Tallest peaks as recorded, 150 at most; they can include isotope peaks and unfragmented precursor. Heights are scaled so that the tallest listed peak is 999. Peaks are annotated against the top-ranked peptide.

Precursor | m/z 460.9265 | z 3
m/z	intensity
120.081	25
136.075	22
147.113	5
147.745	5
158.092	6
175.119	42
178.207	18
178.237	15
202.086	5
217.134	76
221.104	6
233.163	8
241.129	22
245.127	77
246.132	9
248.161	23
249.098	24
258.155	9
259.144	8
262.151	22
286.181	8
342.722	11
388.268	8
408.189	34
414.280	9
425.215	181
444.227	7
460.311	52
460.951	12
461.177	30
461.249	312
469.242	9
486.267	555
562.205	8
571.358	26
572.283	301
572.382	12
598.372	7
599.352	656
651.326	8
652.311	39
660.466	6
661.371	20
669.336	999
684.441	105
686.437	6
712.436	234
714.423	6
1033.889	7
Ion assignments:
175.119,y1 +R
262.151,y2 +S
425.215,y3 +Y
572.283,y4 +F
669.336,y5 +P
258.155,b2 +TR
486.267,b4 +LD
599.352,b5 +L
712.436,b6 +L
158.092,y1-NH3
245.127,y2-NH3
408.189,y3-NH3
651.326,y5-H2O
652.311,y5-NH3
241.129,b2-NH3
469.242,b4-NH3
571.358,a5
684.441,a6
120.081,immonium F
136.075,immonium Y
246.132,y2-NH3 13C
What it could be:
1. TRLDLLPFYSR | confident
Modifications: none
Elemental formula: C64H101N17O17
Calculated monoisotopic mass: 1379.7561 Da
Precursor error: +1.1 ppm
Explained intensity: 83%
Cleavages seen: 8 of 10
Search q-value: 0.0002
Precursor neutral mass: 1379.758 Da

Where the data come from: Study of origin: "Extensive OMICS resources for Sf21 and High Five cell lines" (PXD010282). Species listed for the study: Spodoptera frugiperda and Trichoplusia ni. Recorded for this sample: strain: High Five; material: cells; extract: tryptic peptides, high pH reversed-phase prefractionated; method: MaxQuant Andromeda peak list, HCD FTMS. Digestion of the proteins employed trypsin. Multiply charged fragments may be listed at their singly charged m/z, since the data were charge-deconvoluted.